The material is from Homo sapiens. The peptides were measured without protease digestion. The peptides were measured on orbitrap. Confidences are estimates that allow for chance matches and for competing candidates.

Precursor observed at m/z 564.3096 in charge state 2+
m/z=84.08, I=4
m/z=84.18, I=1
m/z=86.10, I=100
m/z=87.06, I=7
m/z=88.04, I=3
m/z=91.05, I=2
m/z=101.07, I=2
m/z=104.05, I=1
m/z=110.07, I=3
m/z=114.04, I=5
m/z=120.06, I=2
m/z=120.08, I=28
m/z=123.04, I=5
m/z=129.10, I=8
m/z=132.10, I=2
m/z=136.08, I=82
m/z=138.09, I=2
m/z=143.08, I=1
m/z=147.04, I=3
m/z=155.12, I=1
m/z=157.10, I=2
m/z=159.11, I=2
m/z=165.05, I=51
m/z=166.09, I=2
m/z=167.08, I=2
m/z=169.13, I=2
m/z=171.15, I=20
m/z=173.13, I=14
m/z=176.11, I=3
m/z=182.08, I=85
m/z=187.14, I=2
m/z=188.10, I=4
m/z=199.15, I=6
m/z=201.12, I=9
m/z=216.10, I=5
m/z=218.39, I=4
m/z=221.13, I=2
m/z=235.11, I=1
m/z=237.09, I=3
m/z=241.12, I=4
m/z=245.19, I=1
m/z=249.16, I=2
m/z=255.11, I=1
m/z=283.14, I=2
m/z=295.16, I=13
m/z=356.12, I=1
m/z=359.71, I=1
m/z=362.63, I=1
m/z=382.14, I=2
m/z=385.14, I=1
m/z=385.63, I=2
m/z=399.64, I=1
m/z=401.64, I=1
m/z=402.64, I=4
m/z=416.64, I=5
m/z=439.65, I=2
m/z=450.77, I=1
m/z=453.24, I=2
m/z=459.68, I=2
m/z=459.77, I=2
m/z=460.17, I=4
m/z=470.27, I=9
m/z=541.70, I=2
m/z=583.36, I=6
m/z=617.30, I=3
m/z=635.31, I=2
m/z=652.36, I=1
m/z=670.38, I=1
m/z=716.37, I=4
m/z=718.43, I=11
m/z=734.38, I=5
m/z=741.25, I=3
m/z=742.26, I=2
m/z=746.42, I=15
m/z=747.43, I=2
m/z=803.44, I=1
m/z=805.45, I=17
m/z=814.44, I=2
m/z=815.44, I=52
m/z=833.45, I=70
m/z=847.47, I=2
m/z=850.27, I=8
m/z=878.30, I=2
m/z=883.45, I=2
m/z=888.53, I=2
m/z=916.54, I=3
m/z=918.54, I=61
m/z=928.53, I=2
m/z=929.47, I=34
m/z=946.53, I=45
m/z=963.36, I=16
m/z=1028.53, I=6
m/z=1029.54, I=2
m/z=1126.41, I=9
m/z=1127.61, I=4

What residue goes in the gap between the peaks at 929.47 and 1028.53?
Taking the difference yields 99.06, in agreement with valine (V), residue mass 99.07.

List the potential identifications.
VVDRIYSLY
Certainty: 0.99

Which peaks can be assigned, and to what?
86.10: imm. L/I, 88.04: imm. D, 136.08: imm. Y, 171.15: a2, 173.13: int SL-CO, 182.08: y1, 199.15: b2, 201.12: int SL, 295.16: y2, 453.24: b4-NH3, 470.27: b4, 583.36: b5, 718.43: a6, 746.42: b6, 805.45: a7, 814.44: y6, 815.44: b7-H2O, 833.45: b7, 918.54: a8, 928.53: b8-H2O, 929.47: y7, 946.53: b8, 1028.53: y8, 1127.61: precursor